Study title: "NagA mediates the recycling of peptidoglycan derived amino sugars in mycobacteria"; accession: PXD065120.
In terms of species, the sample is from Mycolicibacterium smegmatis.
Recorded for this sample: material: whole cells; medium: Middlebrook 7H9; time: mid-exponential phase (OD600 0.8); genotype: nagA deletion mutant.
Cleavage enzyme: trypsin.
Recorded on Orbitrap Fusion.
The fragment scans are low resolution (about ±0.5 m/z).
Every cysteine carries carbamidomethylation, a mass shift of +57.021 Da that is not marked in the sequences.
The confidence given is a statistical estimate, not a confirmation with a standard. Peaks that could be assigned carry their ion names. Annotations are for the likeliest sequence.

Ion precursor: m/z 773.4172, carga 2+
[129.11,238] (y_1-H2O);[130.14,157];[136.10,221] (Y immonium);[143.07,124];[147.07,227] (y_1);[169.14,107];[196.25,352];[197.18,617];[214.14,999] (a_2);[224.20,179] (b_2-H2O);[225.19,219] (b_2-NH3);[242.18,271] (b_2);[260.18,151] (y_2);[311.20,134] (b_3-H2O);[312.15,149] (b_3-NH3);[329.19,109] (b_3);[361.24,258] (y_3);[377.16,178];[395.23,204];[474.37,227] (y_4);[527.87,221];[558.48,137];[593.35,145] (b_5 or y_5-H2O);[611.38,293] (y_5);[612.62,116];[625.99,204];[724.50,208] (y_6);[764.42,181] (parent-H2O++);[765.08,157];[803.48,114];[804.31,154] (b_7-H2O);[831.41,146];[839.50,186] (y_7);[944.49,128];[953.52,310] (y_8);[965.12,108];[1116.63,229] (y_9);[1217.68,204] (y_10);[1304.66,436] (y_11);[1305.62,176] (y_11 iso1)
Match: QLSTYNDLHLTLK (confident, 99%)
Modified residues: none; Theoretical neutral mass: 1544.8199 Da; Mass error: -0.0 ppm; Cleavages seen: 11 of 12; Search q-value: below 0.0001; Protein match: DNA protection during starvation protein (dps, A0R692); Location: 24-36; Order not shown by the fragments: Q1-L2